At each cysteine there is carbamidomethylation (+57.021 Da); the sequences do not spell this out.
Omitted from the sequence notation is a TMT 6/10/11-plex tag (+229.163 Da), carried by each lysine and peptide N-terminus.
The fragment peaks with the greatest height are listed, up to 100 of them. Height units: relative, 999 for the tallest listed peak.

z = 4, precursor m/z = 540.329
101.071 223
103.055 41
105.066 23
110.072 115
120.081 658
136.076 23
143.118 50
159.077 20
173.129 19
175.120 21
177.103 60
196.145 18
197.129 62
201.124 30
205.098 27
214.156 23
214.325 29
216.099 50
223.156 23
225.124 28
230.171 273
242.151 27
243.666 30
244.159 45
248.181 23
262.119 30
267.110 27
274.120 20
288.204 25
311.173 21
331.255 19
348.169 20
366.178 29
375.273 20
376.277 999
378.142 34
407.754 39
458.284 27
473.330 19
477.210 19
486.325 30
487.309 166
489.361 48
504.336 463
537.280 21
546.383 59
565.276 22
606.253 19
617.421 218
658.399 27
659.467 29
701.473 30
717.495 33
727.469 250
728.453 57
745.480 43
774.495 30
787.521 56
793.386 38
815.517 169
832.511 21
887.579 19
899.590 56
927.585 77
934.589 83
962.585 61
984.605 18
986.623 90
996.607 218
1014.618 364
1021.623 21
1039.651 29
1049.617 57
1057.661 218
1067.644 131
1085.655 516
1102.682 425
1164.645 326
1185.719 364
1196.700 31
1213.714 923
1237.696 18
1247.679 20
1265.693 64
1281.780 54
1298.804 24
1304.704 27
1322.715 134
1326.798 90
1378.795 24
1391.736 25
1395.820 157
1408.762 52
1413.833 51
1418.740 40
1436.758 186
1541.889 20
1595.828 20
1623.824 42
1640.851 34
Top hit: IRIDSLSAQLSQLQK
Estimated probability: 0.99
Modified residues: only the fixed ones | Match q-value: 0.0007 | Protein: Prelamin-A/C (LMNA, P02545) | Precursor neutral mass: 2157.287 Da
Labelled peaks: 376.277: y1 | 504.336: y2 | 617.421: y3 | 745.480: y4 | 832.511: y5 | 727.469: b4 | 407.754: b5++ | 927.585: b6 | 1014.618: b7 | 1085.655: b8 | 1213.714: b9 | 1326.798: b10 | 1413.833: b11 | 1541.889: b12 | 486.325: y2-H2O | 487.309: y2-NH3 | 244.159: y2-NH3++ | 728.453: y4-NH3 | 996.607: b7-H2O | 1067.644: b8-H2O | 1395.820: b11-H2O | 899.590: a6 | 986.623: a7 | 1057.661: a8 | 1185.719: a9 | 1298.804: a10 | 159.077: int(SA) | 173.129: int(SL-CO) | 201.124: int(SL) | 214.156: int(QL-CO) | 216.099: int(SQ) | 242.151: int(QL) | 101.071: imm Q | 230.171: intact tag

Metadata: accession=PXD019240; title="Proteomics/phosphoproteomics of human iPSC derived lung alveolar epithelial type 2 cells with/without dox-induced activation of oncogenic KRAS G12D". The sample was taken from Homo sapiens. Sample details: strain: iPSC line with NKX2-1 GFP and SFTPC tdTomato reporters; material: iPSC-derived alveolar epithelial type 2 cells; genotype: doxycycline-inducible KRAS G12D in AAVS1; extract: whole proteome; tmt mix: doxycycline vs vehicle. Digested with trypsin. The instrument in this experiment was Q Exactive HF-X. Multiply charged fragments may be listed at their singly charged m/z, since the data were charge-deconvoluted.